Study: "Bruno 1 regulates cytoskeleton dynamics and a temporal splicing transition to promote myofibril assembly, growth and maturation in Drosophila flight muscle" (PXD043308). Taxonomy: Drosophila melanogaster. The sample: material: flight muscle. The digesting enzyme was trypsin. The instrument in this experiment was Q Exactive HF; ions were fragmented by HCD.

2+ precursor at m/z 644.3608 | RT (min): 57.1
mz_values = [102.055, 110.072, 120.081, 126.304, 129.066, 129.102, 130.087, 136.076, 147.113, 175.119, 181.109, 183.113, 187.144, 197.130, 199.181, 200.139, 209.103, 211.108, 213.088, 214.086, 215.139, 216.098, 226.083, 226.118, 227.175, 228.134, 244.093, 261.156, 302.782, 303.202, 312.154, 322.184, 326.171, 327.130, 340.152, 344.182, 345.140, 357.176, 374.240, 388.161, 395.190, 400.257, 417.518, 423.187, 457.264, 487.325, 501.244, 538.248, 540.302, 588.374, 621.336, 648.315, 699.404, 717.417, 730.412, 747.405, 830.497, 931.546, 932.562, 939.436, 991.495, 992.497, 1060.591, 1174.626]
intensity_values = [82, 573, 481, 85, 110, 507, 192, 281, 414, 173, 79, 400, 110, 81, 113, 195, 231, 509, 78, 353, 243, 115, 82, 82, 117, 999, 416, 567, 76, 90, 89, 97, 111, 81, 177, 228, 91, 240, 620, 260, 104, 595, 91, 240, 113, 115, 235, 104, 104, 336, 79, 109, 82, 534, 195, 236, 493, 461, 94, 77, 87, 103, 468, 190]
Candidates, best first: {"LNETLETILNK": "99%"}
Molecular formula: C56H98N14O20 | Precursor error: -0.9 ppm | Matched intensity: 60% | Observed mass: 1286.707 Da | Stretches of unproven order: none
Peaks accounted for:
102.055: immonium E
129.102: y1-H2O
130.087: y1-NH3
147.113: y1
187.144: int. TL-CO
197.130: int. TL-H2O
199.181: int. IL-CO
200.139: a2
211.108: b2-NH3
215.139: int. TL
216.098: int. NE-CO
226.083: int. NE-H2O
227.175: int. IL
228.134: b2
244.093: int. NE
261.156: y2
326.171: int. ETL-H2O
327.130: int. NET-H2O
340.152: b3-NH3
344.182: int. ETL
345.140: int. NET
357.176: b3
374.240: y3
457.264: int. LETI
487.325: y4
588.374: y5
699.404: y6-H2O
717.417: y6
830.497: y7
931.546: y8
1060.591: y9
1174.626: y10
Probably co-isolated: SYHIFYQIM(ox)SGSVPGVK (3+, m/z 643.66): y3 303.202, b3 388.161, y4 400.257, b4 501.244, b5 648.315, y8 730.412, b7 939.436